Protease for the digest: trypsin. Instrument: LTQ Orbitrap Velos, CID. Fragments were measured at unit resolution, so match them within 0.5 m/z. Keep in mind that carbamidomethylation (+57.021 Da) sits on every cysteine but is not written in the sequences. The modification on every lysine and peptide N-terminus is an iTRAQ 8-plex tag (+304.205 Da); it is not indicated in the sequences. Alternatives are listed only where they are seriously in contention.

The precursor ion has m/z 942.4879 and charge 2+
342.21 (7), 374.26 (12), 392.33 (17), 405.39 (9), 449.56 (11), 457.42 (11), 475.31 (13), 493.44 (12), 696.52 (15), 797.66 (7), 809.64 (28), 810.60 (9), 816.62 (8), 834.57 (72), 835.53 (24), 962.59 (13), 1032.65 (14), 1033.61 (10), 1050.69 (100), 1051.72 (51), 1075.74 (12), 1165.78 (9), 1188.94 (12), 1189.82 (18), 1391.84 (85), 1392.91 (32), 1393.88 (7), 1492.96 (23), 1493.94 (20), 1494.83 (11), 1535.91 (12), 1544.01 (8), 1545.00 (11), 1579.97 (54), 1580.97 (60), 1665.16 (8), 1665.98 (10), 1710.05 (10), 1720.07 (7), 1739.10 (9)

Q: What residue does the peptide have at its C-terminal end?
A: R = arginine.

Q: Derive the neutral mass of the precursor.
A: M = (m/z − 1.00728) × 2 = 1882.961 Da.

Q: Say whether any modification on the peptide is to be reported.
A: None to report.

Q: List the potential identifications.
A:
1. STPEDQILYQTER [99%]

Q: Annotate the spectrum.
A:
392.33  b1
405.39  y3
475.31  b2-H2O
493.44  b2
696.52  y5
809.64  y6
810.60  y6 iso1
816.62  b5-H2O
834.57  b5
835.53  b5 iso1
962.59  b6
1032.65  y8-H2O
1033.61  y8-H2O iso1
1050.69  y8
1051.72  y8 iso1
1075.74  b7
1165.78  y9
1188.94  b8
1391.84  y11
1392.91  y11 iso1
1492.96  y12
1493.94  y12 iso1
1580.97  b11
1710.05  b12

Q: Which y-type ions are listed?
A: y3, y5, y6, y8, y9, y11 and y12.